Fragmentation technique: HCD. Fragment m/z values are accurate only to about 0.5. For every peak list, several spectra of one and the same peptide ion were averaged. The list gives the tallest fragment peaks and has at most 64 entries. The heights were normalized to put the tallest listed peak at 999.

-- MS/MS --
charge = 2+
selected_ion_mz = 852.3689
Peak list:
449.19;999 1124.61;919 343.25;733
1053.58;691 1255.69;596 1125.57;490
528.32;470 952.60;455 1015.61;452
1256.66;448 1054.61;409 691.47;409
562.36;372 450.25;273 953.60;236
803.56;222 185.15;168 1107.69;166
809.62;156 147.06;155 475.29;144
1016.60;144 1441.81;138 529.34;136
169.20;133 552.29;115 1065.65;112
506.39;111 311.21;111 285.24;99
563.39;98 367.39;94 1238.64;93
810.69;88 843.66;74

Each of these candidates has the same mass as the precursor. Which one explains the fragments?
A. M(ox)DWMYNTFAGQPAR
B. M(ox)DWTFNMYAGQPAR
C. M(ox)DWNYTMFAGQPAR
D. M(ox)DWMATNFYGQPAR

D, sequence M(ox)DWMATNFYGQPAR.

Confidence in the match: probable, 85%
Alternative assignments: MDW(ox)MATNFYGQPAR (outside chance, 10%)
Fragment assignments, taking the likeliest candidate: 343.25 = y3, 528.32 = y5, 691.47 = y6, 952.60 = y8, 1053.58 = y9, 1124.61 = y10, 1255.69 = y11, 1441.81 = y12, 449.19 = b3, 1238.64 = y11-NH3, 552.29 = a4, 562.36 = b4-H2O or y10++, 843.66 = parent-H2O++, 450.25 = b3 M+1, 529.34 = y5 M+1, 953.60 = y8 M+1, 1054.61 = y9 M+1, 1125.57 = y10 M+1, 1256.66 = y11 M+1